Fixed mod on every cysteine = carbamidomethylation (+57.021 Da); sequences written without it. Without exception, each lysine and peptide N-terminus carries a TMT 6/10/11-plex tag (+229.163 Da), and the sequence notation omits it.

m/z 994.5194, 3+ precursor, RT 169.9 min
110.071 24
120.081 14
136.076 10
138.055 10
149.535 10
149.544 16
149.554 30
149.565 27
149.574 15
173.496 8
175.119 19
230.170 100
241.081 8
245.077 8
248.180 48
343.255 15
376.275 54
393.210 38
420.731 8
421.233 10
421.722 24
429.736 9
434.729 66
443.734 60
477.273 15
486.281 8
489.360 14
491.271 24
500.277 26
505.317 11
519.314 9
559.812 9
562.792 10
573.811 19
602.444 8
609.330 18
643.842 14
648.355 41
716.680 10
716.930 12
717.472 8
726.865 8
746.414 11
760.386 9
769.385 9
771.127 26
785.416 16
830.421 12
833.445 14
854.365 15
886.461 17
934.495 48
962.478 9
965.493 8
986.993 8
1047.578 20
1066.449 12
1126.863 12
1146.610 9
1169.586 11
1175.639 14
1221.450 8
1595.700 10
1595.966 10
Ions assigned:
ion	m/z
y1 +R	175.12
y7	746.41
y8 +S	833.45
y9 +T	934.50
y10 +I	1047.58
y11 +Q	1175.64
b3 +FAA	519.31
b4 +E	648.36
b5 +H	785.42
b5++	393.21
b6 +T	886.46
b6++	443.73
b7++ +I	500.28
b8 +F	1146.61
b8++	573.81
b9++ +A	609.33
b12++ +SNT	760.39
b6-H2O++	434.73
b7-H2O++	491.27
b10-H2O++	643.84
Imm-H	110.07
Imm-F	120.08
whole tag	230.17
First choice: FAAEHTIFASNTSSLQITSLANATTR
ID confidence: high
PTMs: only the fixed ones
Bond coverage: 14 of 25
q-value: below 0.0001
Organism: Sus scrofa
Stretches of unproven order: F1-A3, S10-T12, S13-L15, L20-T25

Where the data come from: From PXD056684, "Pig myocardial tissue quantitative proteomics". Species of origin: Sus scrofa domesticus. Conditions of this sample: strain: Large White; material: myocardial tissue. Digest: trypsin. Instrument: Orbitrap Fusion (fragmentation by HCD).